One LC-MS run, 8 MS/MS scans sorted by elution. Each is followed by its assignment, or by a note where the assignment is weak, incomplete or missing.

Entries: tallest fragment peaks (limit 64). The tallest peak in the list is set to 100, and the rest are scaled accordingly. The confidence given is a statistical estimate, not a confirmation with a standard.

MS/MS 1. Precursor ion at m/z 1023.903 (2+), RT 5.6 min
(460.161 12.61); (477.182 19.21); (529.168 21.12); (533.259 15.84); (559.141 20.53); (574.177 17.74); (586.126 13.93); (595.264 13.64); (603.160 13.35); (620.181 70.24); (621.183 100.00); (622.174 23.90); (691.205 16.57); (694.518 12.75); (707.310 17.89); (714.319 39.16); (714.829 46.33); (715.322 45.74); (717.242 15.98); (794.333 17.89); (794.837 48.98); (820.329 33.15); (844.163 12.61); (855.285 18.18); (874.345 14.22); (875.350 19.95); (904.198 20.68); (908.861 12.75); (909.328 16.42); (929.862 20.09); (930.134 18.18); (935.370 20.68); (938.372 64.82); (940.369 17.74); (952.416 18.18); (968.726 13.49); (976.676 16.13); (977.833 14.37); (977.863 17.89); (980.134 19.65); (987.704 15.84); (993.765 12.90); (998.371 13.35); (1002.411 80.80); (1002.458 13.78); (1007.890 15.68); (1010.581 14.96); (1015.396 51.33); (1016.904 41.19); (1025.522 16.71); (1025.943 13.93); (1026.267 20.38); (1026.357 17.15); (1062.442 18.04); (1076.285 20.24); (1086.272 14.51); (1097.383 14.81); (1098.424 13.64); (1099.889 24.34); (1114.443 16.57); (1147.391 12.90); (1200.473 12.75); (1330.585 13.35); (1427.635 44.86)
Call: GNQC(cam)C(cam)PPK(carb)QNQC(cam)C(cam)QPK
Probability correct: 25%
Other contenders: GNQC(cam)C(cam)PPKQNQC(cam)C(cam)QPK(carb) (15%)
Peak labels under the best match:
mz,ion
460.161,b4
603.160,b5-NH3
620.181,b5
714.319,y11^2+
717.242,b6
794.333,y12^2+
820.329,y6
874.345,y13^2+
929.862,y14-NH3^2+
938.372,y14^2+
1015.396,precursor-NH3^2+
1062.442,y8
1330.585,y10
1427.635,y11

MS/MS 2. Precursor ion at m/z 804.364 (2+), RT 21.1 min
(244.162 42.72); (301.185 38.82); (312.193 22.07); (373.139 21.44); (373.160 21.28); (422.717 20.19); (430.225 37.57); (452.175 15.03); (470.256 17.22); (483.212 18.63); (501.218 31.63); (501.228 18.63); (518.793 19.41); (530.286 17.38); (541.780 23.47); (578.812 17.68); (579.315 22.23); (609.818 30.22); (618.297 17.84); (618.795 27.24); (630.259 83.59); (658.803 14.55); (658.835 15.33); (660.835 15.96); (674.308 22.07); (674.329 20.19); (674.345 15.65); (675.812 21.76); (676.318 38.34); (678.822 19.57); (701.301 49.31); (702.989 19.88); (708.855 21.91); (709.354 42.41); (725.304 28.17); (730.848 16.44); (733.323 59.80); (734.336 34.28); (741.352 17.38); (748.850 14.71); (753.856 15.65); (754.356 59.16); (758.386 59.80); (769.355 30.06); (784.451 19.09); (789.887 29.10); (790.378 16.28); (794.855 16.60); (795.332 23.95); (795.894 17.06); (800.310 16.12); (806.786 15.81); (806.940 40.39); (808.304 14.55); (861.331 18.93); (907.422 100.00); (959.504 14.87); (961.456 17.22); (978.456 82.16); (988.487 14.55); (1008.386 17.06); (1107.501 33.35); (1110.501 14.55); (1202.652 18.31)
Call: AADDKEAC(cam)FAVEGPK
Probability correct: 99%
Other contenders: n/a
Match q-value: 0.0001 | Termini: one end was not made by the enzyme
Peak labels:
mz,ion
244.162,y2
301.185,y3
430.225,y4
483.212,b5-H2O
501.228,b5
618.297,y11^2+
630.259,b6
675.812,y12^2+
701.301,b7
733.323,y13^2+
861.331,b8
907.422,y8
978.456,y9
1008.386,b9
1107.501,y10

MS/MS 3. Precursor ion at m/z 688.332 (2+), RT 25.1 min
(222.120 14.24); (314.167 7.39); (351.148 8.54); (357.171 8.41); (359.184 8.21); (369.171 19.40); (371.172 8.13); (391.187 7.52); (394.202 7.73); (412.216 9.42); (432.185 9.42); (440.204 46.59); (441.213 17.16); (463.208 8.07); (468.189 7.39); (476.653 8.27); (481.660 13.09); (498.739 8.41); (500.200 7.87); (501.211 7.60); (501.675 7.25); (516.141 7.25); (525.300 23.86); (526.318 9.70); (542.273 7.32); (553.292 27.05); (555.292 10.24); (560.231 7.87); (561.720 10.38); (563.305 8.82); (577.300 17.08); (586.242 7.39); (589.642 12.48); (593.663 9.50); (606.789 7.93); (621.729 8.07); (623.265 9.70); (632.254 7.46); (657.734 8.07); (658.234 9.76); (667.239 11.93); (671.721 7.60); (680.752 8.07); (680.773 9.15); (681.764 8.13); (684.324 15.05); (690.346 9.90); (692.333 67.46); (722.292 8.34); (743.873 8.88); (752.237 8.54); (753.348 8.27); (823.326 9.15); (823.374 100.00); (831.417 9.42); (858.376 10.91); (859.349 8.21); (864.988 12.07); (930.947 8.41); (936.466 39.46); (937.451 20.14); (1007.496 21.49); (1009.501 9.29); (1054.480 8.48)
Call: (pyro)-EKEAIMDAVMTR
Probability correct: 35%
Other contenders: n/a
Peak labels:
mz,ion
222.120,b2-H2O
314.167,internal EAI
369.171,b3
412.216,a4
440.204,b4
525.300,a5
553.292,b5
577.300,y5
684.324,b6
692.333,y6
823.374,y7
936.466,y8
1007.496,y9

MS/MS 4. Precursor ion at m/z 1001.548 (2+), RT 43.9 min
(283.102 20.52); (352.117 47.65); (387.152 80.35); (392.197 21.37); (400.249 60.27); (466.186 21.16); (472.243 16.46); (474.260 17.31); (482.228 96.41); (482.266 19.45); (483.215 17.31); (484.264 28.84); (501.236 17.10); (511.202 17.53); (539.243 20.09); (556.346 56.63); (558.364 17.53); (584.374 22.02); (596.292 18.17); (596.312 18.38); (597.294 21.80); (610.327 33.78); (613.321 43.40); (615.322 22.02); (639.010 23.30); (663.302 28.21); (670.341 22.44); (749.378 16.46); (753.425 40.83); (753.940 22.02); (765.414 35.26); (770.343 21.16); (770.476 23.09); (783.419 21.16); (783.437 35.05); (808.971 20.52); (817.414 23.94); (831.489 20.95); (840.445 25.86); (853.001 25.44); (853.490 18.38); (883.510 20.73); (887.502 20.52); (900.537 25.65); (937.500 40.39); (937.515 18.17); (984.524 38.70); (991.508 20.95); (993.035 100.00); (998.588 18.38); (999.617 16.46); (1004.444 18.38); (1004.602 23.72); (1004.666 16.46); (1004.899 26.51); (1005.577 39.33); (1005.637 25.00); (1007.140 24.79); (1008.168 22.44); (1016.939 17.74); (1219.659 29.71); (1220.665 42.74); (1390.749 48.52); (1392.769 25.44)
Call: NNASLIGLGYTQTLRPGVK
Probability correct: 90%
Other contenders: n/a
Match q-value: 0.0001 | Termini: one end was not made by the enzyme
Peak labels:
mz,ion
283.102,b3-NH3
387.152,b4
400.249,y4
482.228,b5-H2O
483.215,b5-NH3
556.346,y5
596.292,b6-NH3
613.321,b6
670.341,b7
765.414,b8-H2O
770.476,y7
783.419,b8
840.445,b9
887.502,y17^2+
993.035,precursor-NH3^2+
1219.659,y11
1220.665,y11 M+1

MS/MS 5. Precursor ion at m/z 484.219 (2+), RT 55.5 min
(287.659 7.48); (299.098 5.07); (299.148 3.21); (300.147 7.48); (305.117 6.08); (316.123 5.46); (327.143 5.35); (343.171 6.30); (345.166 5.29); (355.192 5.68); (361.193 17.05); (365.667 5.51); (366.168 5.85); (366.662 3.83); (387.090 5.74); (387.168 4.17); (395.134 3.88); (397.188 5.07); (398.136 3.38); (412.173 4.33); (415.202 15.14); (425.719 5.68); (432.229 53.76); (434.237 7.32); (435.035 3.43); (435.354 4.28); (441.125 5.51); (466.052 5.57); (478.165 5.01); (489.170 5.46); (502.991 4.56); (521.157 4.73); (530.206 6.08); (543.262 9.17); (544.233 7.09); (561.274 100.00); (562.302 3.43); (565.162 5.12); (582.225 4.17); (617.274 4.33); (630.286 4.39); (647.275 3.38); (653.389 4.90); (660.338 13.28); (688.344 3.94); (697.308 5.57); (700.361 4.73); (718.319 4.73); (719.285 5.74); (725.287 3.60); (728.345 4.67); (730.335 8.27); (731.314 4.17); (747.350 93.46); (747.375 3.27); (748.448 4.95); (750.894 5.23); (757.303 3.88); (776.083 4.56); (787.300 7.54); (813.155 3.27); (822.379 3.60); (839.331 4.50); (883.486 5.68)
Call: GYWEAWR
Probability correct: 95%
Other contenders: n/a
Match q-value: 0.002 | Termini: one end was not made by the enzyme
Peak labels:
mz,ion
361.193,y2
365.667,y5-NH3^2+
387.168,internal WEA
415.202,y3-NH3
432.229,y3
543.262,y4-H2O
561.274,y4
730.335,y5-NH3
747.350,y5

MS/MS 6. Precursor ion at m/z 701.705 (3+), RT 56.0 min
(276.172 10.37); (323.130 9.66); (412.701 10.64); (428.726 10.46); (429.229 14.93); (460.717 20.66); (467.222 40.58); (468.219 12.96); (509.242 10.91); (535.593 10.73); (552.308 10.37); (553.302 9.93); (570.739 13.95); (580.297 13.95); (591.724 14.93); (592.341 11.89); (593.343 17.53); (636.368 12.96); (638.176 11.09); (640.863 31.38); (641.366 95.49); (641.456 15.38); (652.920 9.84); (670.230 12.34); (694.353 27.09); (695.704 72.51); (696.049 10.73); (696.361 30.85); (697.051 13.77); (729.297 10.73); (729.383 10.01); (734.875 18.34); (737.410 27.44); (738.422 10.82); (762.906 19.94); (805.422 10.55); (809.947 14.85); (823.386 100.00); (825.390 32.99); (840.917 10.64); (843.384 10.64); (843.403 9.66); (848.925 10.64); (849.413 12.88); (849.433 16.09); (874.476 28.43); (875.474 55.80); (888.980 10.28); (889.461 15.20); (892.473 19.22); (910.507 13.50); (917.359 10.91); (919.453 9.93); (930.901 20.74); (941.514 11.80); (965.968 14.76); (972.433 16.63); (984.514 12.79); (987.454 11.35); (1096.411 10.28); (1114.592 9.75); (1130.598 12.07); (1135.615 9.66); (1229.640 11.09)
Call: HSIELNEPPLVHTAASLFK
Probability correct: 99%
Other contenders: n/a
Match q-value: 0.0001 | Termini: one end was not made by the enzyme
Peak labels:
mz,ion
428.726,y8-H2O^2+
429.229,y8-NH3^2+
460.717,b8^2+
467.222,b4
509.242,b9^2+
552.308,a5
580.297,b5
592.341,y11^2+
636.368,y6
640.863,y12^2+
694.353,b6
695.704,precursor-H2O^3+
696.049,precursor-NH3^3+
737.410,y7
805.422,b15^2+
809.947,y15-H2O^2+
823.386,b7
848.925,b16^2+
849.433,b16^2+ M+1
874.476,y8
1130.598,b10
1229.640,b11

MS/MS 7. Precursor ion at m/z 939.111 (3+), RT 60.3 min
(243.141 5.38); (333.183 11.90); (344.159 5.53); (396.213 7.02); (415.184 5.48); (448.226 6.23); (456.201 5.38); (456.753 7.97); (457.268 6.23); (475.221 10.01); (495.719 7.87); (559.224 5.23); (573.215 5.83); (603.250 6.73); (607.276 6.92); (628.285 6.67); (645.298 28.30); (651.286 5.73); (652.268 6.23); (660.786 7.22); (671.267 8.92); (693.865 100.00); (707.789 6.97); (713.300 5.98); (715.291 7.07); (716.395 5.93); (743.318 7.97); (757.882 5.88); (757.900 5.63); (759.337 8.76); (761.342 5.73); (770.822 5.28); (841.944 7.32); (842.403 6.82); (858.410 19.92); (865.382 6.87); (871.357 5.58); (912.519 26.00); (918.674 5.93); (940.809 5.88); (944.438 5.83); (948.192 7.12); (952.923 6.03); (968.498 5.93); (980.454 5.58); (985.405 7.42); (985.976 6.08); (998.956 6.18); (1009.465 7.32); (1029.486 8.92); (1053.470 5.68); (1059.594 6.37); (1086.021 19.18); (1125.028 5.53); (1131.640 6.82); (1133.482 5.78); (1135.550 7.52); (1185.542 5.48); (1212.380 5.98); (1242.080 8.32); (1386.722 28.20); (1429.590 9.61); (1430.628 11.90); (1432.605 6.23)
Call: TANQMVNVC(cam)DPAQPETFPVAQALASR
Probability correct: 90%
Other contenders: n/a
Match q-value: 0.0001 | Termini: one end was not made by the enzyme
Peak labels:
mz,ion
333.183,y3
415.184,b4
628.285,b6-NH3
645.298,b6
693.865,y13^2+
716.395,y7
757.900,y14^2+
759.337,b7
841.944,y16^2+
858.410,b8
912.519,y9
1059.594,y10
1086.021,y20^2+
1133.482,b10
1135.550,y21^2+
1386.722,y13
1429.590,b13

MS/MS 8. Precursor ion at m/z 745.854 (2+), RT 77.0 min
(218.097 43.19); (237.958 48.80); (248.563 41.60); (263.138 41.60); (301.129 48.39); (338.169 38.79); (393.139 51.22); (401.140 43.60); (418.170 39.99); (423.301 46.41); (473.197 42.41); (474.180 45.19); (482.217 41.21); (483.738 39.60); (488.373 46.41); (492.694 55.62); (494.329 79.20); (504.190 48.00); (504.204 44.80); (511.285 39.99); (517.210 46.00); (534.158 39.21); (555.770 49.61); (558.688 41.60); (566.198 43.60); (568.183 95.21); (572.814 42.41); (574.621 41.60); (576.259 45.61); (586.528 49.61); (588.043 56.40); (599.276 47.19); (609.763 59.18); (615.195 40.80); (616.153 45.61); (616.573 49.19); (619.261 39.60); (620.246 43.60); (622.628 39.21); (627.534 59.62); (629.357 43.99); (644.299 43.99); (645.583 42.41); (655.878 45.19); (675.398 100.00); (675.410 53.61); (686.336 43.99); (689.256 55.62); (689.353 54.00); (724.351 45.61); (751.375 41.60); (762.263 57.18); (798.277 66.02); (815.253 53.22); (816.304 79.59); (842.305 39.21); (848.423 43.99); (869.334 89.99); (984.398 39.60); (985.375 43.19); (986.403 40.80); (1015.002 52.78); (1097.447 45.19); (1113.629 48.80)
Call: SYDSDFTAPLVLY
Probability correct: 35%
Other contenders: n/a
Peak labels:
mz,ion
568.183,b5
675.410,y6
816.304,b7
869.334,b8-H2O
984.398,b9

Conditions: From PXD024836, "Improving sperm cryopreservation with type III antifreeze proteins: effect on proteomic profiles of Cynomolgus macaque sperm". Experimental condition: organism: Macaca fascicularis; material: sperm. Protein cleavage by trypsin. Note that the instrument was timsTOF Pro.